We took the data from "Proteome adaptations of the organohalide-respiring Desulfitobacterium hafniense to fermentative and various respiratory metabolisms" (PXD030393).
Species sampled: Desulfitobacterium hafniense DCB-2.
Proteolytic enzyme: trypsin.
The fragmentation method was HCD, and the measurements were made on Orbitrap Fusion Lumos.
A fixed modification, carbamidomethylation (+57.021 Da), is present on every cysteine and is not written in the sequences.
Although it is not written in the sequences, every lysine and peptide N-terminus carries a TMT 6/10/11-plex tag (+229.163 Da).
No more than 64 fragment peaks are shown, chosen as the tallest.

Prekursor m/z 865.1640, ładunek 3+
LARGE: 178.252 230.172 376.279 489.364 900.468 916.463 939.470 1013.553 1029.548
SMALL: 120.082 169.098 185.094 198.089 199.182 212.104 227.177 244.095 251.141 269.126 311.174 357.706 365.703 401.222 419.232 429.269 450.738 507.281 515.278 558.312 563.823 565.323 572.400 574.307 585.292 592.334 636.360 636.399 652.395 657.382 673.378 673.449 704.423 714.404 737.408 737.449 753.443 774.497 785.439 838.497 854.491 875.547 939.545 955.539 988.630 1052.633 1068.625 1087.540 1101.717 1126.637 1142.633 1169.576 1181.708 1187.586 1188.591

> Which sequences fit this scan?
AQEVGADIIGASALLTTTM[Dioxidation]IK, probability 90%

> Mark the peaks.
199.18 internal-II-CO | 227.18 internal-II | 230.17 cleaved tag | 244.10 internal-GAD | 376.28 y1 | 419.23 y5-NH3 2+ | 429.27 b2 | 489.36 y2 | 558.31 b3 | 652.40 y3 | 657.38 b4 | 714.40 b5 | 753.44 y4 | 785.44 b6 | 838.50 y14-H2O 2+ | 854.49 y5 | 900.47 b7 | 955.54 y6 | 1013.55 b8 | 1068.63 y7 | 1126.64 b9 | 1181.71 y8